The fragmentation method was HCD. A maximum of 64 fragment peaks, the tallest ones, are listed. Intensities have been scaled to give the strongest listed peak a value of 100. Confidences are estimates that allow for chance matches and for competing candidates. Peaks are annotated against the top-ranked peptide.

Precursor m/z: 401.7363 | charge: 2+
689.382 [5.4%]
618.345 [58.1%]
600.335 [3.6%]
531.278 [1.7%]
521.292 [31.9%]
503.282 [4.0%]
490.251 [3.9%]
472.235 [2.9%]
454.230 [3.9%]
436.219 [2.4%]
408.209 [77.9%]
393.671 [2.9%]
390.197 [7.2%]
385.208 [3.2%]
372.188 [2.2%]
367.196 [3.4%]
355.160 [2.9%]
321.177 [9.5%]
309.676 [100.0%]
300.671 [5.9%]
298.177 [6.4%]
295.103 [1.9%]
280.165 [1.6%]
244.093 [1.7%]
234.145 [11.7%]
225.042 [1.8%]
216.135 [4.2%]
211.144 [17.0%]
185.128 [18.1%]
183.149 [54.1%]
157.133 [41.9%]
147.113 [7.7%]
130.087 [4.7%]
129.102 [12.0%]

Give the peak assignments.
{"y1": 147.11, "y2": 234.15, "y3": 321.18, "y4": 408.21, "y5": 521.29, "y6": 618.35, "y6^2": 309.68, "y7": 689.38, "b2": 185.13, "y1-H2O": 129.10, "y1-NH3": 130.09, "y2-H2O": 216.14, "y4-H2O": 390.20, "y5-H2O": 503.28, "y6-H2O": 600.34, "y6-H2O^2": 300.67, "a2": 157.13, "int(PI-CO)": 183.15, "int(PI)": 211.14, "int(PIS-H2O)": 280.17, "int(PIS)": 298.18, "int(PISS)": 385.21}

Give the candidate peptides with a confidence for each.
LAPISSSK
Assignment confidence: 0.99